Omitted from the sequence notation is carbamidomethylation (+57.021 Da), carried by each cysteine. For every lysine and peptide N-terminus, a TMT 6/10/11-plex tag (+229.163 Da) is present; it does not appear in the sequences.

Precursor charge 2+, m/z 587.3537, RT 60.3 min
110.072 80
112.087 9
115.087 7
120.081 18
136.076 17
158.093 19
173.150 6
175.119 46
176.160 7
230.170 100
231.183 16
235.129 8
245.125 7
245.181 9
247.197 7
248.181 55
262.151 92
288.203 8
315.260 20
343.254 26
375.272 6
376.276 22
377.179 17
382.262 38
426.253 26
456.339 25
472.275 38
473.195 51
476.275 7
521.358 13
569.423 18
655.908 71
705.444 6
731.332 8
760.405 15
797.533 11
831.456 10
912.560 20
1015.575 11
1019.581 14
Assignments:
y1 +R: 175.119
y2 +S: 262.151
y3 +D: 377.179
y7: 831.456
b1 +I: 343.254
b2 +L: 456.339
b3 +I: 569.423
b5 +ID: 797.533
b6 +D: 912.560
y1-NH3: 158.093
y2-NH3: 245.125
a1: 315.260
immonium R-NH3: 112.087
cleaved tag: 230.170
Match: ILIIDDSR, very high, 99%
PTMs: only the fixed ones; Molecular formula: C49[13C]4H93N12[15N]O16; Calculated mass: 1172.6968 Da; Share of listed intensity explained: 43%; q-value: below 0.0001; Protein match: Response regulator receiver domain protein (CheY-like) (Synpcc7942_1110, Q31P79); Protein's organism: Synechococcus elongatus; Measured neutral mass: 1172.693 Da; Order not fixed by the main ion series: I4-D5

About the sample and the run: The sample is from Synechococcus elongatus PCC 7942 = FACHB-805. Conditions of this sample: strain: PCC 7942; method: TMT labelling, nanoLC-MS/MS Q Exactive HF-X, HCD DDA; mixed conditions: uninduced, 2 h induced, 4 h induced degron system (3 replicates each). Digestion protease: trypsin.